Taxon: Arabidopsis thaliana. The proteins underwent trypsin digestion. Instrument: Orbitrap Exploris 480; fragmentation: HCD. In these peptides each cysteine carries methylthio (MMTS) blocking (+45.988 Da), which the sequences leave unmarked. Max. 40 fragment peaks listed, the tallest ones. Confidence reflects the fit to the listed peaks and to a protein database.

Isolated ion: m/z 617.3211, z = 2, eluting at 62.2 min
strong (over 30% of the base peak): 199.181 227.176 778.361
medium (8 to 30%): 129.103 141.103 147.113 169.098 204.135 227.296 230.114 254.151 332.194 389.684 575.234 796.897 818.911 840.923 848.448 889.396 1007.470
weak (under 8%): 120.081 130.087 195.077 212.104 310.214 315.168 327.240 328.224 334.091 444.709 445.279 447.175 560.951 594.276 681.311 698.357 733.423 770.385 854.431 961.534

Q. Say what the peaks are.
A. 129.103 [y1-H2O], 130.087 [y1-NH3], 147.113 [y1], 199.181 [a2], 204.135 [y2], 212.104 [int(TQ-H2O)], 227.176 [b2], 230.114 [int(TQ)], 310.214 [b3-H2O], 315.168 [y3-NH3], 328.224 [b3], 332.194 [y3], 334.091 [int(PSC)], 389.684 [y7++], 444.709 [y8-H2O++], 445.279 [y4], 447.175 [int(PSCI)], 575.234 [int(PSCIQ)], 594.276 [y5], 681.311 [y6], 778.361 [y7], 889.396 [y8-NH3], 1007.470 [y9]

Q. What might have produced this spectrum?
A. LLTQPSCIQGK (0.99)

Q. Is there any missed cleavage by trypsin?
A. It has none.

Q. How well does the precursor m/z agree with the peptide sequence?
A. theoretical_mz=617.3201; error=+1.6 ppm.